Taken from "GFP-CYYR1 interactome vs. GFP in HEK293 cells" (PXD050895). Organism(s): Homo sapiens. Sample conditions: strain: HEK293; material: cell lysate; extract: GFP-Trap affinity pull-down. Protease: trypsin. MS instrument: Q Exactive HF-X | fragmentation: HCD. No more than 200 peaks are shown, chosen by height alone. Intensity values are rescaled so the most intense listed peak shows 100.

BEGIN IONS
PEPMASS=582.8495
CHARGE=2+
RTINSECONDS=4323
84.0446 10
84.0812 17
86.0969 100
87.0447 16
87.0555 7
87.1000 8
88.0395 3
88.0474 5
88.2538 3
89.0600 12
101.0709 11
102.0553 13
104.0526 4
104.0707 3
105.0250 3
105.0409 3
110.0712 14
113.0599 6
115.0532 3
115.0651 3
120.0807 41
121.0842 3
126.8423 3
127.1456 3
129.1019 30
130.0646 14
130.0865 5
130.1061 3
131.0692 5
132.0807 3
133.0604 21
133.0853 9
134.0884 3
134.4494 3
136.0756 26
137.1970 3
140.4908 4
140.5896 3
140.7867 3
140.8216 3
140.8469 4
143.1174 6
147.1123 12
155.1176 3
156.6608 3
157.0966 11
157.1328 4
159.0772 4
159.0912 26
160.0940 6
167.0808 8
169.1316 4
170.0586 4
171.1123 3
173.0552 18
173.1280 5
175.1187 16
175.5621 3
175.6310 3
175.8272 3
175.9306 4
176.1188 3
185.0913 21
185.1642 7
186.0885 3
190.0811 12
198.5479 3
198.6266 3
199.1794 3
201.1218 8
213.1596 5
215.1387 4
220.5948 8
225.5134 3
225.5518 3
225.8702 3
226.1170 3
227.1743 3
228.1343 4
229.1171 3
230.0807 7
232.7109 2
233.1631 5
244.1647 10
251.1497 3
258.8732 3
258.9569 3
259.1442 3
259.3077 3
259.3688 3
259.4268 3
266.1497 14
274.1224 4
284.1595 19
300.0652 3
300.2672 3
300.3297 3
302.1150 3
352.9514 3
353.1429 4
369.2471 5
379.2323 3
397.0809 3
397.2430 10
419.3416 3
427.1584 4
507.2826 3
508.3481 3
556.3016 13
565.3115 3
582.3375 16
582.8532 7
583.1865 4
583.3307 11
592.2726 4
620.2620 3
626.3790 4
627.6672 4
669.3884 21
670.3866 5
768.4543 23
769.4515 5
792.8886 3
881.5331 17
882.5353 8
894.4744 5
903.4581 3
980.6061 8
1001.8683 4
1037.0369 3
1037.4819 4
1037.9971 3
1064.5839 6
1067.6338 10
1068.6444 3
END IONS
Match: PSVLVIHLMR, very strong
Elemental formula: C53H93N15O12S
Monoisotopic mass: 1163.6849 Da
Mass error: -0.4 ppm
Matched intensity: 34%
Backbone bonds with an ion: 7 of 9
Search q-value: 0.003
Organism: Homo sapiens
Cleavage: one end was not made by the enzyme
Identified fragments:
m/z 86.0969: imm L/I
m/z 87.1000: imm L/I isotope
m/z 104.0526: imm M
m/z 110.0712: imm H
m/z 157.0966: a2
m/z 167.0808: b2-H2O
m/z 175.1187: y1
m/z 185.0913: b2
m/z 266.1497: b3-H2O
m/z 284.1595: b3
m/z 369.2471: a4
m/z 379.2323: b4-H2O
m/z 397.2430: b4
m/z 556.3016: y4
m/z 669.3884: y5
m/z 670.3866: y5 isotope
m/z 768.4543: y6
m/z 769.4515: y6 isotope
m/z 881.5331: y7
m/z 882.5353: y7 isotope
m/z 980.6061: y8
m/z 1067.6338: y9
m/z 1068.6444: y9 isotope